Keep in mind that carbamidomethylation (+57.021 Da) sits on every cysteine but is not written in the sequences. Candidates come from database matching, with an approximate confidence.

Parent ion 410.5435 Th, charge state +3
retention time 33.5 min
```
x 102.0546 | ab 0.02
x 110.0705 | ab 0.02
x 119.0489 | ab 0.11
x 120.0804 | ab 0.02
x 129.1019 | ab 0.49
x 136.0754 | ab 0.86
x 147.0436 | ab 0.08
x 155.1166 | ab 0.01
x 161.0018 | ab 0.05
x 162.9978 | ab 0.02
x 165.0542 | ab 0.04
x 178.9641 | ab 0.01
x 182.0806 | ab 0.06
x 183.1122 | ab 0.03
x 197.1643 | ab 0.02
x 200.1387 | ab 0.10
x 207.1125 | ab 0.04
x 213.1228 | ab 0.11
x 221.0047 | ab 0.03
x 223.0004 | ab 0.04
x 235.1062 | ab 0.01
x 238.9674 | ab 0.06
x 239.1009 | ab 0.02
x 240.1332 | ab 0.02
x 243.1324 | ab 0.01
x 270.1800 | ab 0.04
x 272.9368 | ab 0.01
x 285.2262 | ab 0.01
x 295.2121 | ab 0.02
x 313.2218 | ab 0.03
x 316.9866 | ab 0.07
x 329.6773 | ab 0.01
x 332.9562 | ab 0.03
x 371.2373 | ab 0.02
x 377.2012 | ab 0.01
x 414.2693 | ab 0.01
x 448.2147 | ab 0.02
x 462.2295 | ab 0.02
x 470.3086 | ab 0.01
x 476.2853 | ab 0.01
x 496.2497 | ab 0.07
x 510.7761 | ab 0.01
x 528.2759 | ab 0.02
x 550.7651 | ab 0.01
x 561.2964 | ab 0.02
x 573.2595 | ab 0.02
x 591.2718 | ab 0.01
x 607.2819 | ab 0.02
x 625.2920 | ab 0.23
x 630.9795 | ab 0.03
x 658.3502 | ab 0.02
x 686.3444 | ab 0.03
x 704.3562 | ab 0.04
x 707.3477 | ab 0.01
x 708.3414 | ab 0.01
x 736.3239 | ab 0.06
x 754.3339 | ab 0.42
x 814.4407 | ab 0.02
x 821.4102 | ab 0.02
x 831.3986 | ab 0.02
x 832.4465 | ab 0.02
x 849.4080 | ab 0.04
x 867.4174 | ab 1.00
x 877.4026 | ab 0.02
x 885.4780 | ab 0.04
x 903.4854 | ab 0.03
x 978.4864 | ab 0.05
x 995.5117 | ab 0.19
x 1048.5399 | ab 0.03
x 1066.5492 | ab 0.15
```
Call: YAKLEERTGY 0.99
Monoisotopic mass: 1228.6088 Da
Backbone bonds with an ion: 8 of 9
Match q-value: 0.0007
Protein match: Zinc finger Ran-binding domain-containing protein 2 (ZRANB2, O95218)
Position in protein: 93-102
Neutral mass: 1228.609 Da
Order taken from the database: R7-T8
Peaks accounted for: 182.08 y1, 239.10 y2, 496.25 y4, 625.29 y5, 754.33 y6, 867.42 y7, 995.51 y8, 1066.55 y9, 235.11 b2, 476.29 b4, 1048.54 b9, 607.28 y5-H2O, 736.32 y6-H2O, 849.41 y7-H2O, 978.49 y8-NH3, 207.11 a2, 200.14 internal AK, 243.13 internal LE, 313.22 internal AKL, 528.28 internal LEER, 102.05 imm E, 136.08 imm Y

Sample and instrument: Recorded for this sample: organism: Homo sapiens infected with Mycobacterium bovis BCG; strain: THP-1; material: macrophage-like cells (PMA-differentiated); treatment: infection with BCG-GFP; extract: HLA class I-bound peptides (W6/32 immunoprecipitation); fraction: pooled even HPLC fractions. A protease was not used on the sample before the peptides were measured. The mass spectrometer was Orbitrap Fusion Lumos.